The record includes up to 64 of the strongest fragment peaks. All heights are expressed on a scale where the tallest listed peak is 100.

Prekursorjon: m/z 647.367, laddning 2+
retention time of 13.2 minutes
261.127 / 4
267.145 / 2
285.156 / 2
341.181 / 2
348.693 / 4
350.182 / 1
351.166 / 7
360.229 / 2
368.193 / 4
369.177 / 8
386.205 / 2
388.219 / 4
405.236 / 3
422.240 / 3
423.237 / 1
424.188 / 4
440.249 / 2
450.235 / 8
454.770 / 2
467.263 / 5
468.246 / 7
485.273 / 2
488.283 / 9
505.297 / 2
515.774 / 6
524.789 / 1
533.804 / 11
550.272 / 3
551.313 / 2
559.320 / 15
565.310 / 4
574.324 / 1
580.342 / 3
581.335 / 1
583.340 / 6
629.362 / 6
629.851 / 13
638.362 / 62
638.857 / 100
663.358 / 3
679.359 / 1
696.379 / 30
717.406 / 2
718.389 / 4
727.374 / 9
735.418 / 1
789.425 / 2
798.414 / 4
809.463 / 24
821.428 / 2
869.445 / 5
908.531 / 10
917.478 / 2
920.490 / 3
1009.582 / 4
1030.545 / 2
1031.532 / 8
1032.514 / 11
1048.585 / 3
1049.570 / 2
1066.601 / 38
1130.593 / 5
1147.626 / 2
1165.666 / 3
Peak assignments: y3 = 360.23, y5 = 488.28, y6 = 559.32, y7 = 696.38, y7^2 = 348.69, y8 = 809.46, y8^2 = 405.24, y9 = 908.53, y9^2 = 454.77, y10 = 1009.58, y10^2 = 505.30, y11 = 1066.60, y11^2 = 533.80, y12 = 1165.67, y12^2 = 583.34, b3 = 285.16, b4 = 386.21, b5 = 485.27, b7 = 735.42, b12 = 1147.63, y7-NH3 = 679.36, y11-H2O = 1048.59, y11-NH3 = 1049.57, b3-H2O = 267.15, b4-H2O = 368.19, b4-NH3 = 369.18, b5-H2O = 467.26, b5-NH3 = 468.25, b6-H2O = 580.34, b6-NH3 = 581.34, b7-H2O = 717.41, b7-NH3 = 718.39, b8-NH3 = 789.43, b9-H2O^2 = 423.24, b10-NH3 = 917.48, b11-H2O = 1030.55, b11-NH3 = 1031.53, b11-H2O^2 = 515.77, b12-NH3 = 1130.59, b12-H2O^2 = 565.31, parent-H2O^2 = 638.36, parent-NH3^2 = 638.86
Ranked matches: {"QVGTVIHAGANVK": "99%"}
Modified residues: none | Molecular formula: C56H96N18O17 | Explained intensity: 81% | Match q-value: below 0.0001 | Taxon: Myxococcus xanthus | Precursor neutral mass: 1292.719 Da | Order taken from the database: G9-A10, N11-V12
Probable co-eluting peptide: M[Oxidation]IYAAPNQPGSK/2 at m/z 646.82, with b2 = 261.13, y4 = 388.22, b3 = 424.19, y7 = 727.37, y8 = 798.41, y9 = 869.45, y10 = 1032.51

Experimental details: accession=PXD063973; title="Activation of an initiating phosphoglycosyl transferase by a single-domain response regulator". The sample was sourced from Myxococcus xanthus DK 1622. Experimental condition: strain: DK1622 background; material: cells. Digestion: trypsin. Instrument: Orbitrap Exploris 480; fragmentation: HCD.